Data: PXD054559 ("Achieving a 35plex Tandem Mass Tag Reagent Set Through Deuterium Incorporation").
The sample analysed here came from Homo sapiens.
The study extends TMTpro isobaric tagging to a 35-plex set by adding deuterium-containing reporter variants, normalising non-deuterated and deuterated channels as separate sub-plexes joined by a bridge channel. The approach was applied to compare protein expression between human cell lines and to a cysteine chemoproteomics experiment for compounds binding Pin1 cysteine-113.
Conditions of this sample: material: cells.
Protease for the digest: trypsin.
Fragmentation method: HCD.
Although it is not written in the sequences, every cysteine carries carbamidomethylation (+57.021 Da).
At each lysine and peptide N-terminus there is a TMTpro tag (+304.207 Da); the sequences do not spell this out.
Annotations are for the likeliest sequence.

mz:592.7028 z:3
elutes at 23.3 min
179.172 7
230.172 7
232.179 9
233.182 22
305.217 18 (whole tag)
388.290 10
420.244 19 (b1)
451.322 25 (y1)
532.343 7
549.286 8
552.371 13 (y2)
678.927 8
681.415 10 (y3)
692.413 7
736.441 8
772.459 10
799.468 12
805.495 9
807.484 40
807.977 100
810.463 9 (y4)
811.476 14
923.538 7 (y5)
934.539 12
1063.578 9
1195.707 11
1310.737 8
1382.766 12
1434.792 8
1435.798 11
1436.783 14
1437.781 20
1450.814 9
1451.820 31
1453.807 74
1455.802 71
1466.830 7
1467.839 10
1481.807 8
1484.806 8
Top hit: DKLEETK selected as M+1
Est. probability: 85%
Mods: only the fixed ones